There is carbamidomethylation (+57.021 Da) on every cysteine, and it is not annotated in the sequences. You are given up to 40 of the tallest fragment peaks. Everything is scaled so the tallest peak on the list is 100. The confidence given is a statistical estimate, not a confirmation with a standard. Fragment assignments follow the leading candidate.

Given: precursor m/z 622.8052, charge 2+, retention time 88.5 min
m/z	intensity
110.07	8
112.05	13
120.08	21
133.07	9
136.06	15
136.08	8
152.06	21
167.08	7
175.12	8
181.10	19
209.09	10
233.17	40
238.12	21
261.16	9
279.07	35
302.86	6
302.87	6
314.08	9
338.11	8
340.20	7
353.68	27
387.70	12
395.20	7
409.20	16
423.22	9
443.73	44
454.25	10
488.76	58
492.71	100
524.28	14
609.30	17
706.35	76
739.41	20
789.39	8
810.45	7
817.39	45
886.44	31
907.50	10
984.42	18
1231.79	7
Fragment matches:
340.20  y3+
739.41  y8+
810.45  y9+
907.50  y10+
454.25  y10++
338.11  b3+
488.76  y11-H3PO4++
524.28  y12-H3PO4++
110.07  immonium H
Assignment: VAS[+79.9663]PAGAGTLHAL (prob. 0.99)
Modified residues: phosphorylation on S3
Formula: C51H86N15O19P
Theoretical neutral mass: 1243.5962 Da
Intensity explained: 17%
Cleavages seen: 4 of 12
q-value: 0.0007
From protein: Guanine nucleotide exchange protein SMCR8 (SMCR8, Q8TEV9)
Protein positions: 788-800
Organism: Homo sapiens
Residues whose order the peaks leave open: V1-S3, G6-L10, H11-L13

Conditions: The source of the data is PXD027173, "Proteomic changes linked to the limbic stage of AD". The origin of the sample is Homo sapiens. Conditions of this sample: material: brain tissue, entorhinal cortex; clinical group: Alzheimer's disease (Braak stage III-IV); extract: Fe(III)-IMAC phosphopeptide enrichment. The protein sample was treated with trypsin for digestion. Recorded with HCD fragmentation (instrument: Q Exactive HF).